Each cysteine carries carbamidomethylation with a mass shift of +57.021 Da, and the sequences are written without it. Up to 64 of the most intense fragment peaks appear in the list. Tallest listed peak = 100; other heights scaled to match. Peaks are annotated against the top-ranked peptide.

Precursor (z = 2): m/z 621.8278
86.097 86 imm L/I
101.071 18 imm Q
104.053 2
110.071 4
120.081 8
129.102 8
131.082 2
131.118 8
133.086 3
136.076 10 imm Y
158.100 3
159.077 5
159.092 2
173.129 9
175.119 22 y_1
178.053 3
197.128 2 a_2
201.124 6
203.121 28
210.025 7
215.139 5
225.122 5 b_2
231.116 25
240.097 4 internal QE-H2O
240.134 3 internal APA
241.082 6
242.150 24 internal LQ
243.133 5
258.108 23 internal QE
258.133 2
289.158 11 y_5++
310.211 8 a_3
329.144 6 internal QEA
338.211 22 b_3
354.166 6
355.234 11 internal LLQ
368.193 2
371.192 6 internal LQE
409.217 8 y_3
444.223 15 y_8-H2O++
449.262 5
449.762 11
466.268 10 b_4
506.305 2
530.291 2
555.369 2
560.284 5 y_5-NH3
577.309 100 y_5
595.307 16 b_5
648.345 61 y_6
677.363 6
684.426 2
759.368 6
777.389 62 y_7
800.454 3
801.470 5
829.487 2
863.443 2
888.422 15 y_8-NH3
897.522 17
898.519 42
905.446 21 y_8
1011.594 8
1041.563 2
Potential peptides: {"[Gln->pyro-Glu]-QLLQEAPAAYR": "99%"}
PTMs: cyclisation to pyroglutamate on the N-terminus; Elemental formula: C56H87N15O17; Precursor mass error: +0.5 ppm; Bonds covered: 7 of 10; Source protein: Probable non-ribosomal peptide synthetase (PA2402, Q9I179); Protein's organism: Pseudomonas aeruginosa

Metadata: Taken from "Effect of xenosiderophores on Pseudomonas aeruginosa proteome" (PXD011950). Species: Pseudomonas aeruginosa PAO1. Conditions of this sample: strain: PAO1; material: cell lysate; medium: iron-starvation medium. Peptides were generated by digestion with trypsin. Instrument of acquisition: Q Exactive.